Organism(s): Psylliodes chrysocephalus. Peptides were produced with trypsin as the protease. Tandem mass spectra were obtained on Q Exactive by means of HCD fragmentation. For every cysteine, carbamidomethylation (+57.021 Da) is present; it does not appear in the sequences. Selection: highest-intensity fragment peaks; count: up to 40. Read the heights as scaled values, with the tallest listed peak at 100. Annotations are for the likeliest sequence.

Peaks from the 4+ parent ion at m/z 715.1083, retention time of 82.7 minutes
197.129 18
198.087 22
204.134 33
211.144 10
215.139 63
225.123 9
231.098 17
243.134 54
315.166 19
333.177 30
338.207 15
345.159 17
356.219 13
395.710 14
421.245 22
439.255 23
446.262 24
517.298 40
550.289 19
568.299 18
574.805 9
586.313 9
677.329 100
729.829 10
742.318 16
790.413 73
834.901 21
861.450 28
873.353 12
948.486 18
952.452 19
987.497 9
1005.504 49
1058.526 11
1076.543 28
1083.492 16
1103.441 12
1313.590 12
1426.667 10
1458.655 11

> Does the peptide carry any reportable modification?
None.

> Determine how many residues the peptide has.
It has 27 residues.

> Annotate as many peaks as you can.
* 204.134 = y2
* 211.144 = internal-IP
* 215.139 = a2
* 225.123 = b2-H2O
* 231.098 = internal-TE
* 243.134 = b2
* 315.166 = y3-H2O
* 333.177 = y3
* 338.207 = b3-H2O
* 345.159 = internal-ALC
* 356.219 = b3
* 395.710 = y7^2+
* 439.255 = b4-H2O
* 446.262 = y4
* 517.298 = y5
* 568.299 = b5-H2O
* 586.313 = b5
* 677.329 = y6
* 729.829 = b13^2+
* 790.413 = y7
* 834.901 = b15^2+
* 861.450 = y8
* 948.486 = y9
* 987.497 = y10-H2O
* 1005.504 = y10
* 1058.526 = y11-H2O
* 1076.543 = y11
* 1458.655 = b13

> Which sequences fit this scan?
ELLTEMGFDGDHIPIIAGSALCALEGK (prob. 99%)

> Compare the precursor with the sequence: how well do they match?
Since the calculated m/z is 715.1082, the error works out to +0.1 ppm.

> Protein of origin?
Elongation factor Tu (PSYICH_LOCUS1584, A0A9P0G7E2), residues 205 to 231.

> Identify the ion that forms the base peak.
Peak at m/z 677.329, assigned y6: the last 6 residues (CALEGK), charge 1+.

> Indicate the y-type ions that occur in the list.
y2, y3, y4, y5, y6, y7, y8, y9, y10 and y11.